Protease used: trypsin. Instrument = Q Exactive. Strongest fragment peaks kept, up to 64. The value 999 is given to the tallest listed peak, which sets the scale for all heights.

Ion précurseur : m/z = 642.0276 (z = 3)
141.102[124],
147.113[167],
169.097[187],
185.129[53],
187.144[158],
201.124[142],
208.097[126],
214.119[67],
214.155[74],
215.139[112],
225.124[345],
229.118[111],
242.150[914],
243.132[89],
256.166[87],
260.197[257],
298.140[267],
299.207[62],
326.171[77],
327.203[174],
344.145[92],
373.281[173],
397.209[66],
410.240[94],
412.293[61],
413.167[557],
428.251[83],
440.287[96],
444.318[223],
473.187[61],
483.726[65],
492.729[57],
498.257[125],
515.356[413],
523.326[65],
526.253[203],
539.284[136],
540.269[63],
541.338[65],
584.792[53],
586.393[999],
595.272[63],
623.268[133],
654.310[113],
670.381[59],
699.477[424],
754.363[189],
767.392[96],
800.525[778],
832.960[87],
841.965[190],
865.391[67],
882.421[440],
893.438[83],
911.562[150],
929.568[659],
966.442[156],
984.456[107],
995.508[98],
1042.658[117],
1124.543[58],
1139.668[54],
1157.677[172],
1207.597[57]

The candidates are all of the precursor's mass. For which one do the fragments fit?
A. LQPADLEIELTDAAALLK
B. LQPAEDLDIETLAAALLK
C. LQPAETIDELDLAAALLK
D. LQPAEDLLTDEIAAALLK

B
Tally of matched b and y ions: 12 for A, 21 for B, 12 for C and 15 for D.

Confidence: 99%
Fragment matches:
ion	m/z
internal PA-CO	141.102
y1	147.113
internal PA	169.097
internal LA	185.129
y3^2	187.144
internal DL-CO	201.124
internal AAA	214.119
a2	214.155
internal TL	215.139
b2-NH3	225.124
internal DL	229.118
b2	242.150
internal IE	243.132
internal LAA	256.166
y2	260.197
internal PAE	298.140
internal LAAA	327.203
internal DLD	344.145
y3	373.281
b4	410.240
internal PAED	413.167
y4	444.318
internal EDLD	473.187
y5	515.356
internal PAEDL	526.253
b5	539.284
y6	586.393
b6	654.310
y7	699.477
b7	767.392
y8	800.525
y16-H2O^2	832.960
y16^2	841.965
b8-NH3	865.391
b8	882.421
y9-H2O	911.562
y9	929.568
b9	995.508
y10	1042.658
b10	1124.543
y11-H2O	1139.668
y11	1157.677